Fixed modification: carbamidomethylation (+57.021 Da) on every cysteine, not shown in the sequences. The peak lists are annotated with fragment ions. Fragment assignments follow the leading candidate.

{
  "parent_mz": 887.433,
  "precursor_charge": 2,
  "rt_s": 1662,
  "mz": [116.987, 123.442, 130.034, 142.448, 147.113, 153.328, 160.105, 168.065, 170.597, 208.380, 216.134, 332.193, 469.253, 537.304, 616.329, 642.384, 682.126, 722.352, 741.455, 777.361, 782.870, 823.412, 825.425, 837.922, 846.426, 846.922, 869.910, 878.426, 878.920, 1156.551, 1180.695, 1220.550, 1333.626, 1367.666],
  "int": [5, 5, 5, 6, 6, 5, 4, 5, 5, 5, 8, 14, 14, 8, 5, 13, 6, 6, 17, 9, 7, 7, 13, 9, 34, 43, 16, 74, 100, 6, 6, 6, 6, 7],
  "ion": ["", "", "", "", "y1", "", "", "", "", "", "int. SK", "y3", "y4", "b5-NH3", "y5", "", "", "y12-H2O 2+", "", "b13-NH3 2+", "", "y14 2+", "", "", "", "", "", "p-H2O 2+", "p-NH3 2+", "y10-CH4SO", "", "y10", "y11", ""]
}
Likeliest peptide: QPSKLEM[+15.9949]EQAFHQGK (secure)
PTMs: oxidation on M7 | Intensity explained: 55% | Backbone bonds with an ion: 7 of 14 | From protein: NAD(P)H dehydrogenase (quinone) (AXG93_4085s1300, A0A176WHV2) | Species: Marchantia polymorpha

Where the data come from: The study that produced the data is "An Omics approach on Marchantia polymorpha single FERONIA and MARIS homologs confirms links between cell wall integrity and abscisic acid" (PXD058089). Species: Marchantia polymorpha. The sample: run type: fraction series; material: thallus with rhizoids; pooled conditions: Tak-1, Tak-2, Mpfer-1, Mpmri-1; extract: strong cation exchange fractionation; fraction: SCX fraction 8. The peptides come from proteins digested with trypsin. For these measurements the instrument was Q Exactive Plus and fragmentation was done by HCD.